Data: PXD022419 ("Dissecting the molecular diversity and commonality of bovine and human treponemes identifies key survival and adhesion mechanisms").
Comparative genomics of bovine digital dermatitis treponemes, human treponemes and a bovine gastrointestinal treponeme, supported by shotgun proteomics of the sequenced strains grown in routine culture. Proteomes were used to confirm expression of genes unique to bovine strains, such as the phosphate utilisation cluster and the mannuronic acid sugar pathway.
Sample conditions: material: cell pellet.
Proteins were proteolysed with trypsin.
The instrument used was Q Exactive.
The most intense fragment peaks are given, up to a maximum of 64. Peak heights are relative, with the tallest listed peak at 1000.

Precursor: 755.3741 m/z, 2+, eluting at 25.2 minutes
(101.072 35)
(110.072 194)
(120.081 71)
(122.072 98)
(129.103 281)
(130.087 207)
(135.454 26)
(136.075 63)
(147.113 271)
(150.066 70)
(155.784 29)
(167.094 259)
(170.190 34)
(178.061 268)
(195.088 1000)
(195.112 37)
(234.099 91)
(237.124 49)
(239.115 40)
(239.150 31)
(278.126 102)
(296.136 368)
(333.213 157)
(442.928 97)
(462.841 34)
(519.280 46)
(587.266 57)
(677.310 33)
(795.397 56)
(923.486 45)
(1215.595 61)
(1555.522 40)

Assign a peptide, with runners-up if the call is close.
GHTYQKEFADSVK - 99%

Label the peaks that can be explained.
101.072 [Q immonium], 110.072 [H immonium], 120.081 [F immonium], 129.103 [y1-H2O], 130.087 [y1-NH3], 136.075 [Y immonium], 147.113 [y1], 167.094 [a2], 195.088 [b2], 239.115 [int HT], 278.126 [b3-H2O], 296.136 [b3], 333.213 [y3], 519.280 [y5], 795.397 [y7], 923.486 [y8]

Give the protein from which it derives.
Knotted carbamoyltransferase YgeW (ygeW, A0A0B7GWW4, Treponema phagedenis), residues 129 to 141.

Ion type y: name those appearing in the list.
y1, y3, y5, y7 and y8.